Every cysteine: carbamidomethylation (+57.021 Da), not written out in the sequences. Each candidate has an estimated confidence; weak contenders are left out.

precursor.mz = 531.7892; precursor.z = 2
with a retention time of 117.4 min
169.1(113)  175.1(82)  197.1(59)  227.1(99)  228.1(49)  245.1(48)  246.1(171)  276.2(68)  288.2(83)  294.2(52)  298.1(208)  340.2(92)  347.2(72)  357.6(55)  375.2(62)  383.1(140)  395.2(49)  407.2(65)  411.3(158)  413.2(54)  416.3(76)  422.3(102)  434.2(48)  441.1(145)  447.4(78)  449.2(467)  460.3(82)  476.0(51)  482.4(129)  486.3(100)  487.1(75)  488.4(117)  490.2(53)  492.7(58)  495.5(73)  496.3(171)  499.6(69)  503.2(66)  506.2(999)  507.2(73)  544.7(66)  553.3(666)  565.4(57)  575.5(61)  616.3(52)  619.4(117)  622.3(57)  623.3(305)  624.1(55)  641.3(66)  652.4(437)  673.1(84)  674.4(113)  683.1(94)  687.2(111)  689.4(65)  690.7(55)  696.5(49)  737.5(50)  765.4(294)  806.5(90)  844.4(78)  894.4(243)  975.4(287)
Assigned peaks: 294.2: y2 +FK | 422.3: y3 +Q | 553.3: y4 +M | 652.4: y5 +V | 765.4: y6 +L | 894.4: y7 +E | 496.3: y8++ +P | 169.1: b2 +AP | 298.1: b3 +E | 411.3: b4 +L | 641.3: b6 +VM | 276.2: y2-H2O | 623.3: b6-H2O | 624.1: b6-H2O isotope
Top hit: APELVMQFK (prob. 99%)
Elemental formula: C49H79N11O13S | Precursor error: +5.5 ppm | Matched intensity: 35% | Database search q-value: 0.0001 | Neutral mass: 1061.564 Da | Order not fixed by the main ion series: F8-K9

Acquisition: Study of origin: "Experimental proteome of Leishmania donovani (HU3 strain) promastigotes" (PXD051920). Organism: Leishmania donovani. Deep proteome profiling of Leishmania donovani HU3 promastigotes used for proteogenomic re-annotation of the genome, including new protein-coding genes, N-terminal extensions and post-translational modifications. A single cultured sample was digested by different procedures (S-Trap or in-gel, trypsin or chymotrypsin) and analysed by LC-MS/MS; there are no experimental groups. Conditions of this sample: strain: HU3; material: promastigote cells; time: mid-logarithmic growth phase; medium: RPMI with 10% fetal bovine serum and hemin. Enzyme: trypsin. Tandem mass spectra were obtained on LTQ Orbitrap Velos. Fragments were measured at unit resolution, so match them within 0.5 m/z.